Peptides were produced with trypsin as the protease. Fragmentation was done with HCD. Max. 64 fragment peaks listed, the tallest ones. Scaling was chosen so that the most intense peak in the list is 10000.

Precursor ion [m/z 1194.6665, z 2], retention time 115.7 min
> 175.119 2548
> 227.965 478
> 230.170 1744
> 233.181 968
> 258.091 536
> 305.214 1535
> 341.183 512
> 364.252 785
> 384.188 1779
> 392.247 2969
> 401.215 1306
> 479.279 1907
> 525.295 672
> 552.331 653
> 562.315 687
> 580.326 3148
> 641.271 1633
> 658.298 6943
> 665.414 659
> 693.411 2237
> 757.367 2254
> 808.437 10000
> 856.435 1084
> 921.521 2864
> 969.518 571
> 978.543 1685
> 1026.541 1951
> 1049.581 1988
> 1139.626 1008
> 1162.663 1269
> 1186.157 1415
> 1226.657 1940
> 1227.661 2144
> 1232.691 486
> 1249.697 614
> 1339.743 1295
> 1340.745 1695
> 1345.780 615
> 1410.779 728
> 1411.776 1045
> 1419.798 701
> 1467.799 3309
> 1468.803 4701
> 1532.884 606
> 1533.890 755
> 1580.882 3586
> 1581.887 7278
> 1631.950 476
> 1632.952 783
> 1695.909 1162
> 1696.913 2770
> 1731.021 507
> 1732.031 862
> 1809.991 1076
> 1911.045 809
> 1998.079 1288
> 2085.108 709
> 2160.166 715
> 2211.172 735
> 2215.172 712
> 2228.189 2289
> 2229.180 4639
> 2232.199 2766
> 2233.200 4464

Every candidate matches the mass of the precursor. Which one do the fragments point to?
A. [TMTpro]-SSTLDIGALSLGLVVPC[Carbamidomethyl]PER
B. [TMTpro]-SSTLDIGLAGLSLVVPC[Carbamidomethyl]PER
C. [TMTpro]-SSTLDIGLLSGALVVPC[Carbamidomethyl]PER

[TMTpro]-SSTLDIGALSLGLVVPC[Carbamidomethyl]PER, labeled A. How many b and y ions match? 28 for A, 23 for B and 21 for C.

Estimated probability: 99%
Explained peaks:
mz,ion
175.119,y_1
258.091,PC[Carbamidomethyl] internal
305.214,cleaved tag
364.252,a_1
384.188,y_3-NH3
392.247,b_1
401.215,y_3
479.279,b_2
552.331,a_3
562.315,b_3-H2O
580.326,b_3
641.271,y_5-NH3
658.298,y_5
665.414,a_4
693.411,b_4
757.367,y_6
808.437,b_5
856.435,y_7
921.521,b_6
969.518,y_8
978.543,b_7
1026.541,y_9
1049.581,b_8
1139.626,y_10
1162.663,b_9
1186.157,p-NH3^2
1226.657,y_11
1227.661,y_11 13C
1249.697,b_10
1339.743,y_12
1340.745,y_12 13C
1410.779,y_13
1411.776,y_13 13C
1419.798,b_12
1467.799,y_14
1468.803,y_14 13C
1532.884,b_13
1533.890,b_13 13C
1580.882,y_15
1631.950,b_14
1632.952,b_14 13C
1695.909,y_16
1731.021,b_15
1732.031,b_15 13C